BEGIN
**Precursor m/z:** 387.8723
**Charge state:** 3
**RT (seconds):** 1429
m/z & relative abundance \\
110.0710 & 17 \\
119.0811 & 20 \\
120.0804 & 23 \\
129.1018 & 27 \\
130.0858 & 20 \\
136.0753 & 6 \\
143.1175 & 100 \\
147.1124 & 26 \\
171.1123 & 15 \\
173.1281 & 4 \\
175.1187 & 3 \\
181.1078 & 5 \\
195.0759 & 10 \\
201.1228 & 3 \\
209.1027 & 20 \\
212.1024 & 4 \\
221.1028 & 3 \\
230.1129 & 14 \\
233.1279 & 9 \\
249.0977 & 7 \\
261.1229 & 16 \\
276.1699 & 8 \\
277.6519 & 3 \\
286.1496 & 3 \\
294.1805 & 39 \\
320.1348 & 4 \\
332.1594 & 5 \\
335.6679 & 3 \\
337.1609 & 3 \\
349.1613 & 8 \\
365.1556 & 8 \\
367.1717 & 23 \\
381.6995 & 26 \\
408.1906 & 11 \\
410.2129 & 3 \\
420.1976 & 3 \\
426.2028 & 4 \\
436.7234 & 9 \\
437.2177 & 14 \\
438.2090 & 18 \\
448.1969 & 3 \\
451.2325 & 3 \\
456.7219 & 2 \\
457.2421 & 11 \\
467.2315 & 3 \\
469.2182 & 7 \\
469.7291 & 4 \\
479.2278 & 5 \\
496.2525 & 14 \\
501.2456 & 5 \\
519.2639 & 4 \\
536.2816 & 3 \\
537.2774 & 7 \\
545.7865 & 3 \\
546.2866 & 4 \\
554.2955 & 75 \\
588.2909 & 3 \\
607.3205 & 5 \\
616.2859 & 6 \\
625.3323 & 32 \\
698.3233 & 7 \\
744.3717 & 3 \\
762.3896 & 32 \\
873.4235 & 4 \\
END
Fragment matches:
| m/z | ion |
|---|---|
| 110.0710 | H immonium |
| 120.0804 | F immonium |
| 129.1018 | y_1-H2O |
| 130.0858 | y_1-NH3 |
| 136.0753 | Y immonium |
| 143.1175 | a_2 |
| 147.1124 | y_1 |
| 171.1123 | b_2 |
| 173.1281 | internal VT-CO |
| 181.1078 | internal HA-CO |
| 201.1228 | internal VT |
| 209.1027 | internal HA |
| 212.1024 | internal TQ-H2O |
| 230.1129 | internal TQ |
| 233.1279 | internal PY-CO |
| 261.1229 | internal PY |
| 276.1699 | y_2-H2O |
| 277.6519 | y_4^2+ |
| 294.1805 | y_2 |
| 332.1594 | internal APY |
| 337.1609 | internal QHA |
| 349.1613 | internal TQH-H2O |
| 367.1717 | internal TQH |
| 381.6995 | y_6^2+ |
| 408.1906 | internal PYF |
| 426.2028 | b_8-NH3^2+ |
| 437.2177 | y_7-NH3^2+ |
| 438.2090 | internal TQHA |
| 457.2421 | y_3 |
| 469.2182 | internal HAPY |
| 479.2278 | internal APYF |
| 496.2525 | y_8^2+ |
| 519.2639 | b_5-H2O |
| 536.2816 | y_4-H2O |
| 537.2774 | b_5 |
| 545.7865 | y_9^2+ |
| 554.2955 | y_4 |
| 625.3323 | y_5 |
| 762.3896 | y_6 |
| 873.4235 | y_7-NH3 |
Putative peptide: AVTQHAPYFK
How sure: 0.99
Competing matches: none
Modifications: none
Chemical formula: C55H80N14O14
Share of listed intensity explained: 84%
Cleavages seen: 8 of 9
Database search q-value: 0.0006
Protein's organism: Homo sapiens
Neutral mass: 1160.595 Da
Peptide ends: one end was not made by the enzyme

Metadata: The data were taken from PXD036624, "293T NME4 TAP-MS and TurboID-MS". Sample species: Homo sapiens. Sample details: strain: HEK293T; material: cells; treatment: bait: NME4. The peptides come from proteins digested with trypsin. Mass spectrometer: Q Exactive HF. Fragmentation method: HCD.